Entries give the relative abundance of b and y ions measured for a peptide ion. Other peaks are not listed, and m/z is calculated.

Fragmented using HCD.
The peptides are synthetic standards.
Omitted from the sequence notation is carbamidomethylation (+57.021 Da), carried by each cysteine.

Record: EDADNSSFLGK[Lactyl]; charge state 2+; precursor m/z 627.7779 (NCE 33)
245.077:26.7 = b(2), 276.155:73.5 = y(2)
316.114:6.4 = b(3), 389.239:27.5 = y(3)
536.308:33.4 = y(4), 719.248:89.1 = b(7)
824.415:3.8 = y(7), 866.316:100.0 = b(8)
979.400:27.8 = b(9)

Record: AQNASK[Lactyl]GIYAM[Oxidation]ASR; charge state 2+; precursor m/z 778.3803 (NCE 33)
175.119:25.5 = y(1), 200.103:76.7 = b(2)
262.151:10.4 = y(2), 314.146:40.7 = b(3)
333.188:21.9 = y(3), 385.183:18.3 = b(4)
472.215:5.8 = b(5), 480.223:10.9 = y(4)
551.261:27.4 = y(5), 714.324:53.5 = y(6)
827.408:17.8 = y(7), 884.429:100.0 = y(8)
1084.546:34.6 = y(9), 1171.578:59.6 = y(10)
1242.615:21.5 = y(11), 1356.658:38.0 = y(12)

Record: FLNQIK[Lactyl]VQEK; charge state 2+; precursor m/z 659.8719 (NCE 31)
147.113:36.4 = y(1), 261.160:70.1 = b(2)
276.155:23.7 = y(2), 352.203:2.9 = y(5)++
375.203:24.7 = b(3), 404.214:35.7 = y(3)
472.774:2.2 = y(7)++, 503.282:74.3 = y(4)
529.796:1.6 = y(8)++, 616.345:9.4 = b(5)
703.398:100.0 = y(5), 816.483:76.1 = y(6)
915.530:0.9 = b(7), 944.541:17.4 = y(7)
1043.588:0.8 = b(8), 1058.584:65.6 = y(8)
1171.668:7.5 = y(9)

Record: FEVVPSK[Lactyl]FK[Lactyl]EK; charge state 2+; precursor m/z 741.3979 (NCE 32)
147.113:20.0 = y(1), 276.155:1.6 = y(2)
277.118:100.0 = b(2), 376.187:53.5 = b(3)
412.232:1.2 = y(5)++, 430.232:0.4 = b(7)++
475.255:3.3 = b(4), 476.271:9.1 = y(3)
504.274:16.4 = y(7)++, 553.808:0.7 = y(8)++
603.342:0.6 = y(9)++, 623.340:10.4 = y(4)
823.456:4.4 = y(5), 910.488:3.9 = y(6)
1007.541:81.8 = y(7), 1106.609:7.2 = y(8)
1205.678:6.8 = y(9)

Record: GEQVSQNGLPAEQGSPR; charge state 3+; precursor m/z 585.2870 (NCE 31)
175.119:46.9 = y(1), 187.071:20.8 = b(2)
272.172:12.9 = y(2), 315.130:24.0 = b(3)
359.204:4.7 = y(3), 372.685:1.5 = y(7)++
414.198:5.8 = b(4), 416.225:25.6 = y(4)
421.212:59.5 = y(8)++, 544.284:27.0 = y(5)
563.286:10.0 = y(11)++, 629.289:2.2 = b(6)
673.326:21.7 = y(6), 744.363:28.8 = y(7)
800.353:8.1 = b(8), 841.416:100.0 = y(8)
913.437:0.7 = b(9), 1011.522:1.7 = y(10)
1125.565:1.4 = y(11), 1340.655:0.3 = y(13)

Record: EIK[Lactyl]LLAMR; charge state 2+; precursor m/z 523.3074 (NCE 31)
175.119:41.2 = y(1), 243.134:9.6 = b(2)
306.159:19.1 = y(2), 377.197:57.0 = y(3)
402.244:18.8 = y(6)++, 436.252:0.9 = b(7)++
443.250:7.8 = b(3), 458.786:2.8 = y(7)++
490.281:93.7 = y(4), 556.334:1.0 = b(4)
603.365:100.0 = y(5), 669.418:2.8 = b(5)
740.455:1.9 = b(6), 803.481:65.5 = y(6)
916.565:0.5 = y(7)

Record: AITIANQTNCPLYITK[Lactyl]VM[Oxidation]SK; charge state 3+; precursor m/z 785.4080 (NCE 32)
147.113:26.9 = y(1), 185.128:63.4 = b(2)
234.145:13.5 = y(2), 286.176:29.4 = b(3)
381.180:42.5 = y(3), 391.210:24.4 = y(6)++
399.260:11.2 = b(4), 470.297:19.7 = b(5)
480.249:44.2 = y(4), 529.284:8.0 = y(8)++
634.352:14.8 = y(10)++, 680.365:41.1 = y(5)
712.399:13.7 = b(7), 781.412:100.0 = y(6)
894.496:78.9 = y(7), 927.489:0.8 = b(9)
937.988:8.1 = b(16)++, 942.963:2.2 = y(15)++
1057.560:59.2 = y(8), 1170.644:6.0 = y(9)
1267.697:33.8 = y(10)